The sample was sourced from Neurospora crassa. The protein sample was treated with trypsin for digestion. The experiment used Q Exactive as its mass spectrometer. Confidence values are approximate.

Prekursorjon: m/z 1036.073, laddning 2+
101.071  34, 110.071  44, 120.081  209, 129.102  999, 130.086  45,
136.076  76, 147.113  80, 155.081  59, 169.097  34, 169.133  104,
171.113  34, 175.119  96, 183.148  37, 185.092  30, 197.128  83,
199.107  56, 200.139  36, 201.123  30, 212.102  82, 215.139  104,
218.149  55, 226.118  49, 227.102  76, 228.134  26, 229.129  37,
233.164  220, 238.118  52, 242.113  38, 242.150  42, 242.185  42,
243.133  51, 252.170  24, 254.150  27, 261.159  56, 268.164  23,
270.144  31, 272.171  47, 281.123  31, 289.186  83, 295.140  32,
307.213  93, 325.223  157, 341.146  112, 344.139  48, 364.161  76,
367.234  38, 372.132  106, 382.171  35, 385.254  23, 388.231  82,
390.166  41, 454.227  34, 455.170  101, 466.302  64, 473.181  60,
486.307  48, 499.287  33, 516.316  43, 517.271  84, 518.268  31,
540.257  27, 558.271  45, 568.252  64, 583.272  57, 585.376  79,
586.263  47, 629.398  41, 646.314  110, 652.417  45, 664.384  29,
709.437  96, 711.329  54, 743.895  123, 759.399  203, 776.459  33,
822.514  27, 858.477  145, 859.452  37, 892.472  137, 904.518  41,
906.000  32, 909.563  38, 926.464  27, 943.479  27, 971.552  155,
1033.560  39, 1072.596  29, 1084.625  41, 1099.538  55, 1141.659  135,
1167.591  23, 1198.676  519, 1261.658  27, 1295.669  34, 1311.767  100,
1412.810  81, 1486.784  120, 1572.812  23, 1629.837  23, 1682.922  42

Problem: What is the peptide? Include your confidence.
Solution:
1. FIKPVPGADLEQFIQVAAK | confident, 99%

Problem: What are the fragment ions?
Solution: 129.10 = y1-18 | 233.16 = a2 | 120.08 = imm F | 743.90 = y14^2 | 1486.78 = y14 | 289.19 = y3 | 147.11 = y1 | 585.38 = b5 | 261.16 = b2 | 218.15 = y2 | 486.31 = b4 | 130.09 = y1-17 | 516.32 = y5 | 1682.92 = y16 | 904.52 = y8 | 629.40 = y6 | 1033.56 = y9 | 200.14 = y2-18 | 101.07 = imm Q | 499.29 = y5-17 | 776.46 = y7 | 906.00 = y17^2 | 201.12 = y2-17 | 1261.66 = y11

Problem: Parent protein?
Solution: Histidine biosynthesis trifunctional protein (his-3, P07685), residues 151 to 169.

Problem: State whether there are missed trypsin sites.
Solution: There are none.